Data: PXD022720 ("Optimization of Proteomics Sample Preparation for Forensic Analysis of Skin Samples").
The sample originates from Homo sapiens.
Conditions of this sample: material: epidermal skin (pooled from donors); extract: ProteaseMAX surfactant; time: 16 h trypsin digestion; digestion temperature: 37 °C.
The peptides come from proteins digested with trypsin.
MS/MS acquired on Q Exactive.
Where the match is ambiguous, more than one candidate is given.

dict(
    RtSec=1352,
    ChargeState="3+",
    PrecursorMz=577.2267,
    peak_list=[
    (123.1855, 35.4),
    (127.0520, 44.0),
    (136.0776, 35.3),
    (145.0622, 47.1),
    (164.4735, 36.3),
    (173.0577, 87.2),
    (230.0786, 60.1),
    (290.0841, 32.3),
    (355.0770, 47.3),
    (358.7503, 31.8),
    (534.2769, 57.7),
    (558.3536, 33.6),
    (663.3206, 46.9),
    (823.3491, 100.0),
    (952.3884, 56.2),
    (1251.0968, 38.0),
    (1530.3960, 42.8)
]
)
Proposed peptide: DGGADGM[Oxidation]SAEC[Carbamidomethyl]EC[Carbamidomethyl]NIK
Conf.: 90%
Not ruled out: none
Elemental formula: C64H104N20O30S3 | Intensity explained: 59% | Taxon: Homo sapiens | Order taken from the database: D1-G2, A4-A9, C13-K16
Peak labels: y(6) 823.3491, b(2) 173.0577, b(3) 230.0786, y(4) 534.2769, y(7) 952.3884, a(2) 145.0622, y(5) 663.3206, int EC[Carbamidomethyl] 290.0841